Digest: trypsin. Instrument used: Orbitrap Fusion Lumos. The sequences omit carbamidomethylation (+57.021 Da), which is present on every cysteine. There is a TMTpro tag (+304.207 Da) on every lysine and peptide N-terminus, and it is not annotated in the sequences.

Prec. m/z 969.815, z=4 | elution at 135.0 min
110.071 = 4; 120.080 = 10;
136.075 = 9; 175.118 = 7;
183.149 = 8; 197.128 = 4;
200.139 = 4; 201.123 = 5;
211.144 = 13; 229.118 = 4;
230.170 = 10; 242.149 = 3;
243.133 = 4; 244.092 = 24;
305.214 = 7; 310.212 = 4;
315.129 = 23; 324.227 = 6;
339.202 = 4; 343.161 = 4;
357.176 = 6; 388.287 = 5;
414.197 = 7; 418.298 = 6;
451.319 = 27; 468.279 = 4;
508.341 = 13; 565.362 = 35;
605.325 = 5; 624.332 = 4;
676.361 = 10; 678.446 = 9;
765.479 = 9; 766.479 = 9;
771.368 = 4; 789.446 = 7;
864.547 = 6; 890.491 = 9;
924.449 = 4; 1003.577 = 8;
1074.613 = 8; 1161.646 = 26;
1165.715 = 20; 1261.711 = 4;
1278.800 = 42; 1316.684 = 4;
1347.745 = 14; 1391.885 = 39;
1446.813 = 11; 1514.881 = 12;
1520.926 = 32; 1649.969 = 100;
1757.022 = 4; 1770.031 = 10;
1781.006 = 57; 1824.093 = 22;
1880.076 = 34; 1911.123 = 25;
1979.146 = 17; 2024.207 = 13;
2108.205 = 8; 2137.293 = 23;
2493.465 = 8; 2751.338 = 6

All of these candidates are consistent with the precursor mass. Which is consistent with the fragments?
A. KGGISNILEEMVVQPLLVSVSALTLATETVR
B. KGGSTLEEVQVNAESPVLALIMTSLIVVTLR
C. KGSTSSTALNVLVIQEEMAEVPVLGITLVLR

A, i.e. KGGISNILEEMVVQPLLVSVSALTLATETVR. The b and y ions that match come to 19 for A, 1 for B and 1 for C.

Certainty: 99%
Matched peaks: [(175.118, "y1"), (183.149, "int PL-CO"), (201.123, "int IS"), (211.144, "int PL"), (243.133, "int LE"), (305.214, "whole tag"), (324.227, "int PLL"), (339.202, "int QPL"), (605.325, "y5"), (676.361, "y6"), (789.446, "y7"), (890.491, "y8"), (1003.577, "y9"), (1074.613, "y10"), (1161.646, "y11"), (1165.715, "b6"), (1278.800, "b7"), (1347.745, "y13"), (1391.885, "b8"), (1446.813, "y14"), (1520.926, "b9"), (1649.969, "b10"), (1770.031, "y17"), (1781.006, "b11"), (1880.076, "b12"), (1979.146, "b13")]